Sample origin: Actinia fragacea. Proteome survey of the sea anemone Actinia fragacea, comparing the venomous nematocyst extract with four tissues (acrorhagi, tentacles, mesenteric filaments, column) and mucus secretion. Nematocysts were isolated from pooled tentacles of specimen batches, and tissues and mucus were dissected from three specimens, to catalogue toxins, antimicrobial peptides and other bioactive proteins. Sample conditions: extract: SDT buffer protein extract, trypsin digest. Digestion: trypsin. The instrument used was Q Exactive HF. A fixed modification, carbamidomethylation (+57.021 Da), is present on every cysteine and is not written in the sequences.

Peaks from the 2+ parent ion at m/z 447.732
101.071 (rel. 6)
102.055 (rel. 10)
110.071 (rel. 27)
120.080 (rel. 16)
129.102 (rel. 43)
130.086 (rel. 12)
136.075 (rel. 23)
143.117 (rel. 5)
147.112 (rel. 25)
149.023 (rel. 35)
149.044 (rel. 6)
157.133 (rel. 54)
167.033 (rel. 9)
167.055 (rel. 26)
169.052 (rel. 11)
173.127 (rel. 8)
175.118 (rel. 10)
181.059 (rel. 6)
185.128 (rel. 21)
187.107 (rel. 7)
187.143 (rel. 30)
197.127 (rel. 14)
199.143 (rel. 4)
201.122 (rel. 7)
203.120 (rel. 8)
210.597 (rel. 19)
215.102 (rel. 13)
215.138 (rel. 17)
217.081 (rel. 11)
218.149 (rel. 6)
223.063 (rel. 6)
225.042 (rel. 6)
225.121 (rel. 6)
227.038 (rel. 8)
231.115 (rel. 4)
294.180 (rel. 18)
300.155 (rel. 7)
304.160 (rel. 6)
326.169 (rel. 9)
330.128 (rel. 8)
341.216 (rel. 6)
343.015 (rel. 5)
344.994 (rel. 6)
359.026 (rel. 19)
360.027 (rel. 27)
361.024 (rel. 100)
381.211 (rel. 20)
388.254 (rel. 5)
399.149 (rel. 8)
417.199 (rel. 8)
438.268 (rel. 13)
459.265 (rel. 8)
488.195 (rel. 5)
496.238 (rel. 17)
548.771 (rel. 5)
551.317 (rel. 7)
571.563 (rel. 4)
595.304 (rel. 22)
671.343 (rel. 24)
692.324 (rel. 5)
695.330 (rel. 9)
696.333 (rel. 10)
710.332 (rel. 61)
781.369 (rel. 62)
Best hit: LADVDSFK
Confidence: 99%
Alternative assignments: none in contention
Modifications: none | Share of listed intensity explained: 38% | Bonds covered: 7 of 7 | Precursor neutral mass: 893.449 Da | Residues whose order the peaks leave open: none
Marked peaks: 120.080 = immonium F, 129.102 = y1-H2O+, 130.086 = y1-NH3+, 147.112 = y1+, 157.133 = a2+, 185.128 = b2+, 294.180 = y2+, 300.155 = b3+, 330.128 = internal-DVD, 381.211 = y3+, 496.238 = y4+, 595.304 = y5+, 692.324 = y6-H2O+, 710.332 = y6+, 781.369 = y7+